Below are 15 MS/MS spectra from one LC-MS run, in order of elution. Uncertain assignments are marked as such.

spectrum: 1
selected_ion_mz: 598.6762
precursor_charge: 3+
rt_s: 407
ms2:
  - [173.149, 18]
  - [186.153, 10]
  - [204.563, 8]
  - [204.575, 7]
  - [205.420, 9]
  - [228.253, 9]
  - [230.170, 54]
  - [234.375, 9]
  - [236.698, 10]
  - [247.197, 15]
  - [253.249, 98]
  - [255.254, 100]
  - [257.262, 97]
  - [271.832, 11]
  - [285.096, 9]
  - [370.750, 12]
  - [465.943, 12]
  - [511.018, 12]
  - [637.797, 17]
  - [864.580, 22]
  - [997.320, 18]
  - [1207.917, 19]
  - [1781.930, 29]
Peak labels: no assignments
Candidates: unknown

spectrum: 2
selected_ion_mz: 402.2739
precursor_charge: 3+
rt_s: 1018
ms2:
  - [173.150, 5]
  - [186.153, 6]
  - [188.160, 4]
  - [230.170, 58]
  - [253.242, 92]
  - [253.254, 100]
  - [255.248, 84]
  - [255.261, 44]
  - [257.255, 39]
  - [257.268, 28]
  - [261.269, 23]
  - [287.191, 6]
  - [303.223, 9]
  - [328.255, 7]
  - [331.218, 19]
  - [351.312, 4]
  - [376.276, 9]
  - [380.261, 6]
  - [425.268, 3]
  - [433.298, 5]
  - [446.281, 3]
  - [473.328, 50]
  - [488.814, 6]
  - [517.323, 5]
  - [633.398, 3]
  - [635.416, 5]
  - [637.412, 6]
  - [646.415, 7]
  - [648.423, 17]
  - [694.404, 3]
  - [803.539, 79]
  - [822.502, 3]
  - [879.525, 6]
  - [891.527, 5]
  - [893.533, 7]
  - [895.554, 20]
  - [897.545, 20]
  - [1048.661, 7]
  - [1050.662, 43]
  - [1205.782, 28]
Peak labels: no assignments
Candidates: no confident match

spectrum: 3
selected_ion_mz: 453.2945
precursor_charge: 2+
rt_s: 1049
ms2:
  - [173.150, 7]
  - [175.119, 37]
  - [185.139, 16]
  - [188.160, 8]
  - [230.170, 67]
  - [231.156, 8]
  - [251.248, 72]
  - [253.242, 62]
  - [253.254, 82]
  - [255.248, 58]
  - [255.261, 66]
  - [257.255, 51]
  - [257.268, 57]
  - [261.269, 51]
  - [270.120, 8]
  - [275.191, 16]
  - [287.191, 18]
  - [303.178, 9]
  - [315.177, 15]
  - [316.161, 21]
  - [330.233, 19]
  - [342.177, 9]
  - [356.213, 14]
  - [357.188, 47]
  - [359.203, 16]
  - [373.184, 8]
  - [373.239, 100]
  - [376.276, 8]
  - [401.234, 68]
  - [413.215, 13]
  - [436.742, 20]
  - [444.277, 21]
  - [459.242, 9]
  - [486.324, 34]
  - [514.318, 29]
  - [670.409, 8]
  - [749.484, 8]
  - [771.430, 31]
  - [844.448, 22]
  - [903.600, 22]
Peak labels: no assignments
Candidates: unassigned

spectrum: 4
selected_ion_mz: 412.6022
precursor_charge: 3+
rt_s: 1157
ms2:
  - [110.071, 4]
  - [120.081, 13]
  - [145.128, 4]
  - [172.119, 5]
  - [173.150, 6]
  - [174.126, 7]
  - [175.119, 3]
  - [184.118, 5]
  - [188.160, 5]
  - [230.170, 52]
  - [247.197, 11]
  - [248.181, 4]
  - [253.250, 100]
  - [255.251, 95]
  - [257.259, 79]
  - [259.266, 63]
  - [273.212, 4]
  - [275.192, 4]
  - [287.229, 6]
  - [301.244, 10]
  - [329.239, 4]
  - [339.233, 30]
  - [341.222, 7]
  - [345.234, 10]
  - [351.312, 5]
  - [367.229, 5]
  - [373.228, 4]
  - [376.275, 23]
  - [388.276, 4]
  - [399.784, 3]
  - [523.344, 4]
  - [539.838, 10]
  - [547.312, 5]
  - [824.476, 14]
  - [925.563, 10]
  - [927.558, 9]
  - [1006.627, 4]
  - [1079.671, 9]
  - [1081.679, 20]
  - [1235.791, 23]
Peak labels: no assignments
Candidates: no reliable match

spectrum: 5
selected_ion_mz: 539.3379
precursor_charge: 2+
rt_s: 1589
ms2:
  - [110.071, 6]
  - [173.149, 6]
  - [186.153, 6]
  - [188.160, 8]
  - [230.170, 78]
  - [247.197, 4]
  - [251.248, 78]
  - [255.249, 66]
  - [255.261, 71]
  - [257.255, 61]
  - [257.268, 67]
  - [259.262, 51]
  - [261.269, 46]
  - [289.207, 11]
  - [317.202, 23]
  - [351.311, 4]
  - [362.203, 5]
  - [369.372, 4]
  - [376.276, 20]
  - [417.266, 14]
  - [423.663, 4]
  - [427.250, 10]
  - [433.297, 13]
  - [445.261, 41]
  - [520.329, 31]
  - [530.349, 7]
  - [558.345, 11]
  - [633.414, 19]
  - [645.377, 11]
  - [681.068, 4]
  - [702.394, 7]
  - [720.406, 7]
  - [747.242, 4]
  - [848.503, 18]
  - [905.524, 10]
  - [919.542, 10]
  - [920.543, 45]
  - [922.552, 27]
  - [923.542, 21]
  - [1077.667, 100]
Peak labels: 230.170 [tag ion], 376.276 [y1], 417.266 [a3], 427.250 [b3-H2O], 433.297 [y2], 445.261 [b3], 520.329 [y3], 530.349 [a4], 558.345 [b4], 633.414 [y4], 645.377 [b5], 702.394 [b6], 1077.667 [prec]
Candidates:
- (+229.16)-TGGLSGK(+229.16) (confidence 45%)

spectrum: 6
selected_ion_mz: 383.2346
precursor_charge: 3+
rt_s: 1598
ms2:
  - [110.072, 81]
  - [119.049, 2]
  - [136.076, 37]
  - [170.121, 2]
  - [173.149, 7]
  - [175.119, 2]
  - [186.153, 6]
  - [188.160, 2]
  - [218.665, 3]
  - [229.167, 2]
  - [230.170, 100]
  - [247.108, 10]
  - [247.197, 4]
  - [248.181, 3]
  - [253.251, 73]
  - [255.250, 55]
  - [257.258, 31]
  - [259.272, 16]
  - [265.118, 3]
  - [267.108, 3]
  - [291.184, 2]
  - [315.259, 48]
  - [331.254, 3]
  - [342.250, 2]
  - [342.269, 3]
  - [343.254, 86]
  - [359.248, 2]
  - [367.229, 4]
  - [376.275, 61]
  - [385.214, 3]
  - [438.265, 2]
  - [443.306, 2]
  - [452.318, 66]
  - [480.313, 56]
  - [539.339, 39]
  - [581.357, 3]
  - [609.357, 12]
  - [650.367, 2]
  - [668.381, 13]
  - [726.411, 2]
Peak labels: no assignments
Candidates: unassigned

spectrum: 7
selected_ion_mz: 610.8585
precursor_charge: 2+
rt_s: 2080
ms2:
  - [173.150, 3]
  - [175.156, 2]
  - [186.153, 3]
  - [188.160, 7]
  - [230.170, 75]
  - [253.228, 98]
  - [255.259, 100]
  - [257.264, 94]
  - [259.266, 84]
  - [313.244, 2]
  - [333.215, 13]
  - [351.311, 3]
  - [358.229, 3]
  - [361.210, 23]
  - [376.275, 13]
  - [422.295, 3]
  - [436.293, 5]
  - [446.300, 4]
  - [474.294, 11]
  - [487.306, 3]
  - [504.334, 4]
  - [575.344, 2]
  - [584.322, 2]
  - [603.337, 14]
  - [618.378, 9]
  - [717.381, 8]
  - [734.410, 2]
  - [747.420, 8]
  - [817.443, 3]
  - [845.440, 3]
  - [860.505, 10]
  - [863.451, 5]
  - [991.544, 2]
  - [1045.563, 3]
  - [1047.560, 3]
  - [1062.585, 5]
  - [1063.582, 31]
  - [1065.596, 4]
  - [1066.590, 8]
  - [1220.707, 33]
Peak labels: 230.170 [tag ion], 333.215 [a1], 361.210 [b1], 376.275 [y1], 446.300 [a2], 474.294 [b2], 487.306 [y3-NH3], 504.334 [y3], 575.344 [a3], 603.337 [b3], 618.378 [y4], 717.381 [b4], 747.420 [y5], 817.443 [a6], 845.440 [b6], 860.505 [y6], 1220.707 [prec]
Candidates:
- (+229.16)-MLENAGK(+229.16) (confidence 30%)
- (+229.16)-LMENAGK(+229.16) (confidence 10%)

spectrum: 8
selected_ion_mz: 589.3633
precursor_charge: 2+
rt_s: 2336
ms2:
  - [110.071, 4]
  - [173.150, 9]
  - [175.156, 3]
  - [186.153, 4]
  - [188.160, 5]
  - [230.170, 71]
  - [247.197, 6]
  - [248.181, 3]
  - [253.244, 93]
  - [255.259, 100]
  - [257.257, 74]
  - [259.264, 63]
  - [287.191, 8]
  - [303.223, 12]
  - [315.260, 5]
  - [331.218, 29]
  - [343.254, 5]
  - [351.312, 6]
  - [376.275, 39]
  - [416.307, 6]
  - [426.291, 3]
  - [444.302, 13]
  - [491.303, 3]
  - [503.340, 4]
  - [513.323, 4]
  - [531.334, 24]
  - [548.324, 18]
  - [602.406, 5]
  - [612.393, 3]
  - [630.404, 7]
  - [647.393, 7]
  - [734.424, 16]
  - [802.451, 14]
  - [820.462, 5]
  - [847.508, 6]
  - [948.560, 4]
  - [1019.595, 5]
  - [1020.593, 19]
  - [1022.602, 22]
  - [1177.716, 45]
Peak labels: 230.170 [tag ion], 303.223 [a1], 331.218 [b1], 376.275 [y1], 416.307 [a2], 426.291 [b2-H2O], 444.302 [b2], 503.340 [a3], 513.323 [b3-H2O], 531.334 [b3], 647.393 [y4], 734.424 [y5], 802.451 [b6], 847.508 [y6], 1177.716 [prec]
Candidates:
- (+229.16)-TISSSPK(+229.16) (confidence 40%)
- (+229.16)-LTSPSSK(+229.16) (confidence 10%)

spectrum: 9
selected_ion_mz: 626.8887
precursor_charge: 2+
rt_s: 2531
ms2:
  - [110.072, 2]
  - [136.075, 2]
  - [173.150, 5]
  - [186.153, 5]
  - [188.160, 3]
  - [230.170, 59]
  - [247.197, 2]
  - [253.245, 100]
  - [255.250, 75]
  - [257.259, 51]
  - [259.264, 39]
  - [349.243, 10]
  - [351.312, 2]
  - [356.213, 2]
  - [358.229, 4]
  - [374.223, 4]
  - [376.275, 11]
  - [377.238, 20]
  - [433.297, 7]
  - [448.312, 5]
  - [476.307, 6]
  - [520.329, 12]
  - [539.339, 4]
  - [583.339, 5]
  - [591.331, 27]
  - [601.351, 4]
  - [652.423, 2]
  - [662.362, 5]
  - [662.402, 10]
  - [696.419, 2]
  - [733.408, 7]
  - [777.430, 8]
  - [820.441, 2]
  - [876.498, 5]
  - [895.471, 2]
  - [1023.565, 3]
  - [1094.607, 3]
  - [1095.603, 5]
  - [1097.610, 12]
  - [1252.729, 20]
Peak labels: no assignments
Candidates: none found
Seems to contain ions of: (+229.16)-FVDAASGK(+229.16), charge 2, m/z 626.87; its peaks: 376.275 [y1], 433.297 [y2], 476.307 [b2], 520.329 [y3], 591.331 [b3], 662.402 [y5], 733.408 [b5], 777.430 [y6], 820.441 [b6], 876.498 [y7]

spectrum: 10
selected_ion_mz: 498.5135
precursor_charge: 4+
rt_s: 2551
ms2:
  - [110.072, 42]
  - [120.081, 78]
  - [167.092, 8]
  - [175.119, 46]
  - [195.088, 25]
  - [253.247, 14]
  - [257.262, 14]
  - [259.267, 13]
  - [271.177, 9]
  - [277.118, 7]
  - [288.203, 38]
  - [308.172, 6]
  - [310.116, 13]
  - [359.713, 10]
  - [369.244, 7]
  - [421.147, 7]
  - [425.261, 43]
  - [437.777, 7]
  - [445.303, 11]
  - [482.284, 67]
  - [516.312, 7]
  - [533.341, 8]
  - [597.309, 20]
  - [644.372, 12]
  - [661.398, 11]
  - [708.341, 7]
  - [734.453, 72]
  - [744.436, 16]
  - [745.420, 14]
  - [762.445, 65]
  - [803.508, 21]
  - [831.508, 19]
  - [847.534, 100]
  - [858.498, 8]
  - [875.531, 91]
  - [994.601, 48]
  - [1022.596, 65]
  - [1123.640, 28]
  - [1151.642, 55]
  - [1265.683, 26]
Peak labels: no assignments
Candidates: no reliable match

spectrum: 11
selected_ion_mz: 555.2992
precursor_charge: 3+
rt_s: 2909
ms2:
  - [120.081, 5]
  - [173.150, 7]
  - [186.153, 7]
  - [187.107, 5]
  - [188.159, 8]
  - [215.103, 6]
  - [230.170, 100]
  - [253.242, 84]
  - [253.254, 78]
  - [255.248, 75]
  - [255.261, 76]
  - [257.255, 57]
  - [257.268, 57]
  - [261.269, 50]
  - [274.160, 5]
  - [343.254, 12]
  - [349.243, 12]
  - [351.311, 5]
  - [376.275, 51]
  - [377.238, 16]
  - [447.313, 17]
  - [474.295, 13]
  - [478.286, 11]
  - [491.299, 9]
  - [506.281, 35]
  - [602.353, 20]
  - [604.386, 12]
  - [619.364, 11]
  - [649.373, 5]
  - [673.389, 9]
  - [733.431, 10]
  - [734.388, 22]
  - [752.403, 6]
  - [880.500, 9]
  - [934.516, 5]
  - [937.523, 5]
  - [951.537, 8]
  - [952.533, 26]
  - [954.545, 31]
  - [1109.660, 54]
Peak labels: 230.170 [tag ion], 376.275 [y1], 491.299 [y2], 602.353 [b3], 649.373 [y4], 673.389 [b4]
Candidates:
- (+229.16)-RSEANNNSADK(+229.16) (confidence 70%)

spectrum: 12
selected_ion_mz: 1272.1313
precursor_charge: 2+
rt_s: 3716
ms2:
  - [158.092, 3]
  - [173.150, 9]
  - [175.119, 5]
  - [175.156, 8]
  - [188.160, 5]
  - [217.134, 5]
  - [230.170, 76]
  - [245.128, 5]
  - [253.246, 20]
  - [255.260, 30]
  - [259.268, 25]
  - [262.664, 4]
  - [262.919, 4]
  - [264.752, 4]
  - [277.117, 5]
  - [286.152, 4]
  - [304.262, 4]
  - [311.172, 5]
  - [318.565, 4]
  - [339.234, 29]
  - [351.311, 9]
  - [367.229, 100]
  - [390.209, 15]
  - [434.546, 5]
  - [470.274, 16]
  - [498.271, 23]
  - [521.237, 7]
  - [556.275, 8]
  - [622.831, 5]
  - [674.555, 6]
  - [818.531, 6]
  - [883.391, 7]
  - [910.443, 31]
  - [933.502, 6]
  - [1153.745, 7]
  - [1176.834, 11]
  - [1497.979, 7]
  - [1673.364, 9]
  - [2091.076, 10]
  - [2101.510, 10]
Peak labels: no assignments
Candidates: no confident match

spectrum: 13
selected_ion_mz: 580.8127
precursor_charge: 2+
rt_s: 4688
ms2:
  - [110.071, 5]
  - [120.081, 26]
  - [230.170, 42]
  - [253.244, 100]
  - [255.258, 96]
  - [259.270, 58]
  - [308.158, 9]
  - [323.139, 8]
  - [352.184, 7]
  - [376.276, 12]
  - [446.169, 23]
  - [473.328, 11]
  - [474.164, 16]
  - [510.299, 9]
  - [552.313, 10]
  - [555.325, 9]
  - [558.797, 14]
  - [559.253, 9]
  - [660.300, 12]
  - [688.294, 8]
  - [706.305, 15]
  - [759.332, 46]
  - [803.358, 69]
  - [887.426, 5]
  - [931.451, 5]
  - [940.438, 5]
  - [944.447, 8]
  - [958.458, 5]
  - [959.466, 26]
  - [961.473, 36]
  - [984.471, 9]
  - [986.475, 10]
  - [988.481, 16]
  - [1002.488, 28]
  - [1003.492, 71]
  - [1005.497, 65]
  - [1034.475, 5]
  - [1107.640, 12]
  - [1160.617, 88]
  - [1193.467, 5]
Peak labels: 230.170 [tag ion], 376.276 [y1], 446.169 [b4], 473.328 [y2], 559.253 [b5], 660.300 [a6], 688.294 [b6], 1160.617 [prec]
Candidates:
- (+42.01)-MASNLEPK(+229.16) (confidence 55%)

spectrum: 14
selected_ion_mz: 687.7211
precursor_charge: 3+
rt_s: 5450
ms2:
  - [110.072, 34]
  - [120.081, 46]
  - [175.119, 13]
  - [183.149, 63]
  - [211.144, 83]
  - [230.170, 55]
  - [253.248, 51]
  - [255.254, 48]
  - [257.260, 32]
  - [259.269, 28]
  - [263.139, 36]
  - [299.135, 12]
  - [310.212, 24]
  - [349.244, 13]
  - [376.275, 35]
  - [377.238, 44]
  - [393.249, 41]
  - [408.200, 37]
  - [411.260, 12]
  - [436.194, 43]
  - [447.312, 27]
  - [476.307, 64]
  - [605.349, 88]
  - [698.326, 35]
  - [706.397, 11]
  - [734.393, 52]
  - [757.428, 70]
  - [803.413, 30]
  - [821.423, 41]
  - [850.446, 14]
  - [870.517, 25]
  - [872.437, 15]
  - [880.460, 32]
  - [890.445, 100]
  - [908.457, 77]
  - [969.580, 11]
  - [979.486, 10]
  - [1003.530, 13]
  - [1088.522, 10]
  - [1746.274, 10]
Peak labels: 120.081 [immonium F], 175.119 [y1], 230.170 [tag ion], 757.428 [b5], 850.446 [y8], 870.517 [b6], 969.580 [b7], 979.486 [y9]
Candidates:
- (+229.16)-ELGIDLVIEGTGVFVDR (confidence 85%)

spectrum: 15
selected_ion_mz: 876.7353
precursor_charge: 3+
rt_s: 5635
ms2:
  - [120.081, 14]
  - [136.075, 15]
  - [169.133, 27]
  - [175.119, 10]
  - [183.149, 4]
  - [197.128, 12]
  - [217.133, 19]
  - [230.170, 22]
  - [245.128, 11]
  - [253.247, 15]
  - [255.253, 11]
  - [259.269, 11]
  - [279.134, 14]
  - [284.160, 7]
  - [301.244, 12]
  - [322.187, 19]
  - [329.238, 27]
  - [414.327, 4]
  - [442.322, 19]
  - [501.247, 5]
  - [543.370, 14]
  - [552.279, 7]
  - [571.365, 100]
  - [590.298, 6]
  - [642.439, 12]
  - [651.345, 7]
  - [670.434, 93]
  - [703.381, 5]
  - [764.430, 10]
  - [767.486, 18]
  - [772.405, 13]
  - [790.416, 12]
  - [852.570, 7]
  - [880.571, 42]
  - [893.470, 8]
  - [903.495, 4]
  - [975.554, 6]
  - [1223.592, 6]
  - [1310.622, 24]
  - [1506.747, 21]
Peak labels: 120.081 [immonium F], 136.075 [immonium Y], 230.170 [tag ion], 279.134 [y2], 590.298 [b4], 703.381 [b5], 772.405 [b6-H2O], 790.416 [b6], 903.495 [b7]
Candidates:
- [+229.1629]-DGTSLSIC[+45.9877]FYSPPGNYVGESPY (confidence 60%)
Apparently also in the isolation window: (+229.16)-VIEVPLPFPVSSNEEIVTEFR, charge 3, m/z 877.48; its peaks: 175.119 [y1], 322.187 [y2], 442.322 [b2], 552.279 [y4], 571.365 [b3], 651.345 [y5], 670.434 [b4], 764.430 [y6], 767.486 [b5], 880.571 [b6], 893.470 [y7], 1223.592 [y10], 1310.622 [y11], 1506.747 [y13]

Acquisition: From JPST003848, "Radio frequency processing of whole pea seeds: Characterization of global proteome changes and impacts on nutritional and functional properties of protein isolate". The sample was sourced from Lathyrus oleraceus subsp. oleraceus. The sample: material: seed protein isolate. Protein cleavage by trypsin. Acquired on Q Exactive.